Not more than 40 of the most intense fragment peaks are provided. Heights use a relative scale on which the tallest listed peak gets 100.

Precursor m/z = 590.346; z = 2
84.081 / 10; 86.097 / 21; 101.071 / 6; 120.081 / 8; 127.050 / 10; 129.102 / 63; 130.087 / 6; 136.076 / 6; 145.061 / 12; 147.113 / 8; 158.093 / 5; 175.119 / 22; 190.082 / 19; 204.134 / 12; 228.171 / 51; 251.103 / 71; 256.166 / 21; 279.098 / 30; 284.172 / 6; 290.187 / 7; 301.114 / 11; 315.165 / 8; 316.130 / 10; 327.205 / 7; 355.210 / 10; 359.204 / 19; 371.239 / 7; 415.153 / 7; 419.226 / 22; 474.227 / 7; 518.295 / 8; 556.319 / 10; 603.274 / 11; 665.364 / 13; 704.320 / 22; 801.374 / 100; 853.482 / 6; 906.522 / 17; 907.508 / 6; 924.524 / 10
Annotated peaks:
ion	m/z
y1	147.113
y2	284.172
y9	853.482
y10	924.524
b2	256.166
b3	327.205
y1-NH3	130.087
y10-H2O	906.522
y10-NH3	907.508
a1	129.102
a2	228.171
K-NH3 immonium	84.081
L/I immonium	86.097
Call: (cam)-VVAGVATALGHK (confidence 35%)

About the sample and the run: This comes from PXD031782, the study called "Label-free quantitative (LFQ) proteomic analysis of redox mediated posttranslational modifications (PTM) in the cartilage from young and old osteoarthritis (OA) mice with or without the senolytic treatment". The sample material stems from Mus musculus. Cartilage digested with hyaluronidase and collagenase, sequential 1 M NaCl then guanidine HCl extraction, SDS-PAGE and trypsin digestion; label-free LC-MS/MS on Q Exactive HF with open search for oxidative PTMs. Experimental condition: strain: C57BL/6; material: knee joint cartilage; health: osteoarthritis (anterior cruciate ligament transection). The digesting enzyme was trypsin. What were the spectra measured on? Q Exactive HF.